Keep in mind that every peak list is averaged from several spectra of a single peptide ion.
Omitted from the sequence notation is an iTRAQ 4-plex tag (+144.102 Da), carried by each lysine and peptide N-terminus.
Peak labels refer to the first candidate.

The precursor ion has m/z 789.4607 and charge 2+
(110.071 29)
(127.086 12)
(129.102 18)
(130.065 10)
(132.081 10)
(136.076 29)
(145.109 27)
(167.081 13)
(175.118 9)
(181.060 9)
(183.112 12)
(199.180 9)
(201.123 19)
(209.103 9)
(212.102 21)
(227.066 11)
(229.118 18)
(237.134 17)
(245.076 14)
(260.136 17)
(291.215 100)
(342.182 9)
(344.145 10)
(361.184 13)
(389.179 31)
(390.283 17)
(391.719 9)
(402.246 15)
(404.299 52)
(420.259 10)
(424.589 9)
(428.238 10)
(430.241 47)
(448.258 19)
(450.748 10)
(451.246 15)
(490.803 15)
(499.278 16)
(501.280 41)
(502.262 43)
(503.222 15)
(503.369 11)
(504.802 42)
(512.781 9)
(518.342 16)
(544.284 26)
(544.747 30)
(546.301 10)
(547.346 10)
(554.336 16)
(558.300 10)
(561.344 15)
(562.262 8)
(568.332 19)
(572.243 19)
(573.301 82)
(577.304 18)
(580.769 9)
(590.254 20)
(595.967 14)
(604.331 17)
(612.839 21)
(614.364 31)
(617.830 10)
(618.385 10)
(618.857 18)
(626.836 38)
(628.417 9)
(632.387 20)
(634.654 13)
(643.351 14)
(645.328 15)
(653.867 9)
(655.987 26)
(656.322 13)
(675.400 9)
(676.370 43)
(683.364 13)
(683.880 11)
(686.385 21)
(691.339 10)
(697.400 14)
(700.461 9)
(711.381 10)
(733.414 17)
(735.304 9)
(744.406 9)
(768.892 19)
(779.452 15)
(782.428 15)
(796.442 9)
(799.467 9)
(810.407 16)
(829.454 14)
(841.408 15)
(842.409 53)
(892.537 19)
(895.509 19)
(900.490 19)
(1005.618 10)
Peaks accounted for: whole tag (145.109), b1 (260.136), y1 (291.215), internal NNL (342.182), a2 (361.184), b2 (389.179), y2 (404.299), b3 (502.262), y3 (518.342), b4 (573.301), y4 (632.387), b5 (686.385), y5 (779.452), b6 (799.467), y6 (892.537), y7 (1005.618)
Candidate: DEIAILFNNLK (secure, 99%)
Modified residues: only the fixed ones | Elemental formula: C67[13C]6H120N16[15N]2O20 | Theoretical neutral mass: 1576.9068 Da | Share of listed intensity explained: 26% | Bond coverage: 10 of 10 | Residues the ladder does not order: none

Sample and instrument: Biological source: Plasmodium falciparum. Fragmentation: HCD.